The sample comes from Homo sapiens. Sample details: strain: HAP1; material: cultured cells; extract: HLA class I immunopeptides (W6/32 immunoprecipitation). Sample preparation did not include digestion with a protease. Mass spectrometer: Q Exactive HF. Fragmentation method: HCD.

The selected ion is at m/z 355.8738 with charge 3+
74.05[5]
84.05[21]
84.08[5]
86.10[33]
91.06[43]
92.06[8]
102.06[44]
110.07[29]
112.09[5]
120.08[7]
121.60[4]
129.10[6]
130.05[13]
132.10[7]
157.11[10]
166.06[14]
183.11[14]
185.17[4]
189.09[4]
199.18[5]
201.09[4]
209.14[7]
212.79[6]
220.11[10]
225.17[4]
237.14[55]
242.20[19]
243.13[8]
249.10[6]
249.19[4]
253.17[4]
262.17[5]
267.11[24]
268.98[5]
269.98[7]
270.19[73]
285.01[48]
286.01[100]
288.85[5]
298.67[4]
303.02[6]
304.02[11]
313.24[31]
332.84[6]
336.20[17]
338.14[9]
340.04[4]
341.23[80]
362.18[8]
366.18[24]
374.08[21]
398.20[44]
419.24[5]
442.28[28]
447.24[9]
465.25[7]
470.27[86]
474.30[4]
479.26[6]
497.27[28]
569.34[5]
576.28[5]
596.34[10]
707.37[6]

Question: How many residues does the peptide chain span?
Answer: The peptide has 9 residues.

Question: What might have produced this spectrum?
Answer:
  RLAEVVHEL (prob. 0.99)

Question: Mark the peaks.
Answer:
| m/z | ion |
|---|---|
| 84.05 | immonium E-H2O |
| 86.10 | immonium L/I |
| 102.06 | immonium E |
| 110.07 | immonium H |
| 112.09 | immonium R-NH3 |
| 132.10 | y1 |
| 201.09 | internal AE |
| 209.14 | internal VH-CO |
| 237.14 | internal VH |
| 242.20 | a2 |
| 243.13 | y2-H2O |
| 249.10 | internal HE-H2O |
| 253.17 | b2-NH3 |
| 267.11 | internal HE |
| 270.19 | b2 |
| 298.67 | y5++ |
| 313.24 | a3 |
| 336.20 | internal VVH |
| 341.23 | b3 |
| 366.18 | internal VHE |
| 398.20 | y3 |
| 442.28 | a4 |
| 465.25 | internal EVVH |
| 470.27 | b4 |
| 479.26 | y4-H2O |
| 497.27 | y4 |
| 569.34 | b5 |
| 596.34 | y5 |
| 707.37 | y6-H2O |

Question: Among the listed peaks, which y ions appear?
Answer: y1, y3, y4 and y5.

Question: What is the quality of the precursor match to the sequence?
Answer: Theoretical m/z 355.8732; mass error +1.6 ppm.

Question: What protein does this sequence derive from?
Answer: Cyclin-D-binding Myb-like transcription factor 1 (DMTF1, Q9Y222), residues 283 to 291.